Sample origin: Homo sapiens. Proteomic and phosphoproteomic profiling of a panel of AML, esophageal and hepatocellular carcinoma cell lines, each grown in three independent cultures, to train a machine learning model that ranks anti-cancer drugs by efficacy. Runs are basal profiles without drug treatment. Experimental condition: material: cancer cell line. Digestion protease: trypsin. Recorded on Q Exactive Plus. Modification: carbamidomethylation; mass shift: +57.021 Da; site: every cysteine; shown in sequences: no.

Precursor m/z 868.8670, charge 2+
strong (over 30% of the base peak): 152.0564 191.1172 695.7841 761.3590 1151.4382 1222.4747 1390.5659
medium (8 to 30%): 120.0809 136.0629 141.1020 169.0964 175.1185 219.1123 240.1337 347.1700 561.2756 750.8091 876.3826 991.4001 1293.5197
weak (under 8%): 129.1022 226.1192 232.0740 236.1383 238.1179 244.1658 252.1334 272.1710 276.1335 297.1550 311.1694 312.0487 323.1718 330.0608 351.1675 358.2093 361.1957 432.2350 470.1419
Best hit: AFQPAACDDAEEAWR
P(correct): 0.99
Modifications: only the fixed ones | Elemental formula: C74H105N21O26S | Monoisotopic mass: 1735.7260 Da | Intensity explained: 82% | Backbone bonds with an ion: 12 of 14 | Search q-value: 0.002 | Organism: Homo sapiens | Observed mass: 1735.719 Da | Order taken from the database: A1-F2, A10-E11
Fragment ions: 120.0809 (immonium F), 141.1020 (internal PA-CO), 169.0964 (internal PA), 175.1185 (y(1)), 191.1172 (a(2)), 219.1123 (b(2)), 226.1192 (internal QP), 232.0740 (internal AC), 240.1337 (internal PAA), 276.1335 (internal FQ), 297.1550 (internal QPA), 347.1700 (b(3)), 361.1957 (y(2)), 432.2350 (y(3)), 561.2756 (y(4)), 695.7841 (y(12)²⁺), 750.8091 (y(13)-H2O²⁺), 761.3590 (y(6)), 876.3826 (y(7)), 991.4001 (y(8)), 1151.4382 (y(9)), 1222.4747 (y(10)), 1293.5197 (y(11)), 1390.5659 (y(12))